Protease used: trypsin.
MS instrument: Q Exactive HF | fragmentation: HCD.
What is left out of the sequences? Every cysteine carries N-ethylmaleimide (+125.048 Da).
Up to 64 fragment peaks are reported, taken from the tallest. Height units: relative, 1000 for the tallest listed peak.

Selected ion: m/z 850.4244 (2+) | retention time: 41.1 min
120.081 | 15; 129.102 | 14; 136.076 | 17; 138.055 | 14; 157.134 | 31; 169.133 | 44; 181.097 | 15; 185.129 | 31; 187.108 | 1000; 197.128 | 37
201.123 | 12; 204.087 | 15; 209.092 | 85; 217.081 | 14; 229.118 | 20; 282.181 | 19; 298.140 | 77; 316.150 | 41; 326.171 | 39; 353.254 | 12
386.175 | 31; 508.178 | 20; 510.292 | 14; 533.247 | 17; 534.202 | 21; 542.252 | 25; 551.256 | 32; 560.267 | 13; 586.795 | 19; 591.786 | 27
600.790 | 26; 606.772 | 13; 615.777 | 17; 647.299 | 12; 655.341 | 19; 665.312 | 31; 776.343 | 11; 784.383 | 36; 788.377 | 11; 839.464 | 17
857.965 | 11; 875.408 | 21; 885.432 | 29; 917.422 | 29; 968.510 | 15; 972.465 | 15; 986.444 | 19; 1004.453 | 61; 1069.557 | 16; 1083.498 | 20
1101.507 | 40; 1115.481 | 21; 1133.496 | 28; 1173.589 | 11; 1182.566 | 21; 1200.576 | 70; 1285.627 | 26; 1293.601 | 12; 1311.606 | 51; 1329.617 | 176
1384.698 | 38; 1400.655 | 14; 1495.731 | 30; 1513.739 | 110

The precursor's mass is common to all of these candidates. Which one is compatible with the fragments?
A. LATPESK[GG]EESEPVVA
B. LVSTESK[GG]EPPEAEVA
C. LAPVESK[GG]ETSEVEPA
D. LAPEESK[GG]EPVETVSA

C, LAPVESK[GG]ETSEVEPA.

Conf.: very high, 99%
Peak assignments: {"157.134": "a2", "169.133": "internal PV-CO", "185.129": "b2", "187.108": "y2", "197.128": "internal PV", "201.123": "internal VE-CO", "217.081": "internal ES", "229.118": "internal VE", "282.181": "b3", "298.140": "y3-H2O", "316.150": "y3", "326.171": "internal PVE", "510.292": "b5", "560.267": "internal SK[GG]ET", "655.341": "internal PVESK[GG]", "784.383": "internal PVESK[GG]E", "839.464": "b7", "968.510": "b8", "1069.557": "b9", "1285.627": "b11", "1384.698": "b12", "1400.655": "y12-H2O", "1495.731": "b13-H2O", "1513.739": "b13"}